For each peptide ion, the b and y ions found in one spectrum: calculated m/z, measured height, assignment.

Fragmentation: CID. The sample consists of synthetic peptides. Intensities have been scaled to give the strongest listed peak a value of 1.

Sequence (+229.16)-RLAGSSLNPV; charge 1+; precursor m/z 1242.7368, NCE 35
1028.605,1.00 (b8)
1125.658,0.24 (b9)
914.562,0.21 (b7)
386.271,0.09 (b1)
801.478,0.09 (b6)
570.393,0.05 (b3)
499.355,0.03 (b2)
627.414,0.03 (b4)
714.446,0.03 (b5)
857.473,0.02 (y9)

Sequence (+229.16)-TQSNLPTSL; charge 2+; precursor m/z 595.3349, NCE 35
773.435,1.00 (b5)
417.234,0.79 (y4)
530.318,0.13 (y5)
971.536,0.06 (b7)
546.308,0.05 (b3)
660.351,0.05 (b4)
219.134,0.03 (y2)
459.276,0.02 (b2)
644.361,0.01 (y6)
731.393,0.01 (y7)

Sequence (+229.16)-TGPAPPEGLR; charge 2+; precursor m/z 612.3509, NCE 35
556.329,1.00 (b4)
893.484,0.69 (y9)
879.477,0.65 (b7)
345.224,0.60 (y3)
668.373,0.45 (y6)
836.462,0.42 (y8)
331.218,0.26 (b1)
1049.583,0.23 (b9)
388.239,0.22 (b2)
936.499,0.17 (b8)
571.320,0.06 (y5)
653.382,0.06 (b5)
175.119,0.05 (y1)
739.410,0.05 (y7)
370.208,0.04 (y7(2+))
485.292,0.04 (b3)
288.203,0.02 (y2)
334.690,0.02 (y6(2+))
474.267,0.01 (y4)

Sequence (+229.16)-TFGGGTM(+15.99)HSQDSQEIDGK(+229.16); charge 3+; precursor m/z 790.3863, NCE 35
433.297,1.00 (y2)
682.809,0.93 (b11(2+))
854.875,0.90 (b14(2+))
968.931,0.79 (b16(2+))
911.417,0.66 (b15(2+))
548.324,0.62 (y3)
661.408,0.59 (y4)
1005.541,0.55 (y7)
726.325,0.48 (b12(2+))
750.398,0.41 (b6)
736.863,0.38 (y11(2+))
561.266,0.28 (b9(2+))
897.434,0.28 (b7)
1120.568,0.28 (y8)
625.295,0.21 (b10(2+))
1034.493,0.21 (b8)
1121.525,0.21 (b9)
376.276,0.17 (y1)
517.750,0.17 (b8(2+))
918.509,0.17 (y6)
1019.971,0.14 (y17(2+))
1335.659,0.14 (y10)
668.333,0.10 (y10(2+))
1248.627,0.10 (y9)
331.218,0.07 (b1)
478.286,0.07 (b2)
535.308,0.07 (b3)
592.329,0.07 (b4)
946.436,0.07 (y16(2+))
997.442,0.07 (b17(2+))
1249.583,0.07 (b10)
459.758,0.03 (y6(2+))
503.274,0.03 (y7(2+))
624.817,0.03 (y9(2+))
649.351,0.03 (b5)
810.380,0.03 (y12(2+))
917.926,0.03 (y15(2+))

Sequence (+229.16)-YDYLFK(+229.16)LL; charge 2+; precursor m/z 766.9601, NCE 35
644.871,1.00 (b6(2+))
701.413,0.69 (b7(2+))
508.260,0.63 (b2)
1025.660,0.52 (y6)
749.512,0.34 (y4)
602.444,0.15 (y3)
671.324,0.14 (b3)
1140.687,0.14 (y7)
784.408,0.13 (b4)
862.596,0.12 (y5)
931.476,0.10 (b5)
393.234,0.09 (b1)

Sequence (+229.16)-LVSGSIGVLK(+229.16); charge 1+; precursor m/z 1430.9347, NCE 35
942.582,1.00 (b8)
1055.666,0.92 (b9)
843.514,0.71 (b7)
645.450,0.50 (y4)
989.619,0.47 (y8)
1088.688,0.41 (y9)
673.408,0.31 (b5)
786.492,0.29 (b6)
758.534,0.26 (y5)
902.587,0.22 (y7)
489.360,0.19 (y2)
845.566,0.12 (y6)
586.376,0.10 (b4)
588.428,0.08 (y3)
442.323,0.07 (b2)
529.355,0.07 (b3)

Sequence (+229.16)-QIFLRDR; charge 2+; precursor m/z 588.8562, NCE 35
1002.593,1.00 (b6)
559.331,0.57 (y4)
501.800,0.30 (b6(2+))
175.119,0.22 (y1)
358.229,0.07 (b1)
471.313,0.06 (b2)
887.566,0.05 (b5)
290.146,0.04 (y2)
618.381,0.04 (b3)
731.465,0.04 (b4)
819.484,0.04 (y6)
444.287,0.03 (b5(2+))
706.399,0.03 (y5)

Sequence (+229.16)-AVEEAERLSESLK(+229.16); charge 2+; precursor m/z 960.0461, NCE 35
576.392,1.00 (y3)
1061.652,1.00 (y7)
1343.700,1.00 (b10)
695.891,0.91 (y10(2+))
858.441,0.77 (b6)
376.276,0.73 (y1)
905.551,0.68 (y6)
658.361,0.64 (b4)
729.398,0.59 (b5)
529.318,0.50 (b3)
1261.731,0.50 (y9)
792.466,0.45 (y5)
1014.542,0.45 (b7)
1543.817,0.41 (b12)
631.369,0.27 (y9(2+))
705.434,0.27 (y4)
715.870,0.27 (b11(2+))
1390.774,0.27 (y10)
400.276,0.23 (b2)
301.207,0.18 (b1)
489.360,0.18 (y2)
507.775,0.18 (b7(2+))
531.329,0.18 (y7(2+))
772.412,0.18 (b12(2+))
1127.626,0.18 (b8)
1519.817,0.18 (y11)
1618.885,0.18 (y12)
760.412,0.14 (y11(2+))
809.946,0.14 (y12(2+))
1190.694,0.14 (y8)
1214.658,0.14 (b9)
1430.732,0.14 (b11)
672.354,0.05 (b10(2+))

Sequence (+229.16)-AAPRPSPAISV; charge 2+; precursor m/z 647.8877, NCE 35
545.832,1.00 (b9(2+))
589.348,0.84 (b10(2+))
489.290,0.48 (b8(2+))
923.531,0.40 (y9)
994.568,0.29 (y10)
977.573,0.25 (b8)
1090.657,0.25 (b9)
372.244,0.22 (b2)
301.207,0.18 (b1)
625.398,0.18 (b4)
486.292,0.10 (y5)
405.245,0.08 (b6(2+))
809.483,0.07 (b6)
205.118,0.06 (y2)
670.377,0.06 (y7)
318.202,0.02 (y3)
413.743,0.02 (y8(2+))
453.772,0.02 (b7(2+))
462.269,0.02 (y9(2+))
826.478,0.02 (y8)
1177.689,0.02 (b10)
469.297,0.01 (b3)
573.324,0.01 (y6)

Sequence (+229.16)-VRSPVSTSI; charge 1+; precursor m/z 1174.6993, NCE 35
1043.605,1.00 (b8)
485.340,0.61 (b2)
956.573,0.29 (b7)
572.372,0.26 (b3)
846.468,0.25 (y8)
768.493,0.19 (b5)
855.525,0.11 (b6)
603.335,0.07 (y6)
690.367,0.07 (y7)
329.239,0.05 (b1)
669.424,0.04 (b4)

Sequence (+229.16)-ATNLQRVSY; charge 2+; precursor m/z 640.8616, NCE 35
457.274,1.00 (b6(2+))
550.325,0.71 (b8(2+))
516.298,0.41 (b3)
629.382,0.38 (b4)
980.516,0.38 (y8)
506.809,0.36 (b7(2+))
757.441,0.36 (b5)
879.468,0.22 (y7)
301.207,0.17 (b1)
402.255,0.12 (b2)
269.113,0.11 (y2)
652.341,0.10 (y5)
524.283,0.08 (y4)
765.425,0.08 (y6)
440.238,0.06 (y7(2+))
1012.610,0.03 (b7)
182.081,0.02 (y1)
368.182,0.02 (y3)
913.542,0.02 (b6)
1099.642,0.02 (b8)

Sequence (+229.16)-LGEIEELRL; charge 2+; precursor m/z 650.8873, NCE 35
585.340,1.00 (b8(2+))
900.488,0.57 (b6)
401.287,0.43 (y3)
529.318,0.41 (b3)
771.445,0.34 (b5)
901.499,0.34 (y7)
772.456,0.26 (y6)
530.330,0.22 (y4)
958.520,0.14 (y8)
288.203,0.13 (y2)
1013.572,0.09 (b7)
343.254,0.08 (b1)
659.372,0.08 (y5)
400.276,0.03 (b2)
479.764,0.02 (y8(2+))

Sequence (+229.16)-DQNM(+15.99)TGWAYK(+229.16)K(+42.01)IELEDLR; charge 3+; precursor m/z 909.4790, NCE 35
1220.117,1.00 (b16(2+))
288.203,0.23 (y2)
1041.540,0.14 (b13(2+))
946.528,0.08 (y13(2+))
1162.604,0.07 (b15(2+))
645.357,0.06 (y5)
835.382,0.05 (b5)
1276.659,0.05 (b17(2+))
345.197,0.04 (b1)
774.399,0.04 (y6)
789.459,0.04 (y10(2+))
977.019,0.04 (b12(2+))
1057.589,0.04 (y8)
920.477,0.03 (b11(2+))
1127.591,0.03 (y16(2+))
403.230,0.02 (y3)
473.256,0.02 (b2)
587.299,0.02 (b3)
707.927,0.02 (y9(2+))
824.977,0.02 (y11(2+))
892.403,0.02 (b6)
1078.483,0.02 (b7)
1098.082,0.02 (b14(2+))
1149.520,0.02 (b8)
1191.620,0.02 (y17(2+))
529.298,0.01 (y8(2+))
734.334,0.01 (b4)
997.051,0.01 (y14(2+))
1070.569,0.01 (y15(2+))

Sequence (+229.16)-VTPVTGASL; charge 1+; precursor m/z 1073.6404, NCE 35
855.514,1.00 (b7)
942.546,0.71 (b8)
626.407,0.61 (b4)
430.286,0.52 (b2)
727.455,0.48 (b5)
784.477,0.44 (b6)
644.361,0.30 (y7)
745.409,0.25 (y8)
329.239,0.13 (b1)
527.339,0.06 (b3)
448.240,0.05 (y5)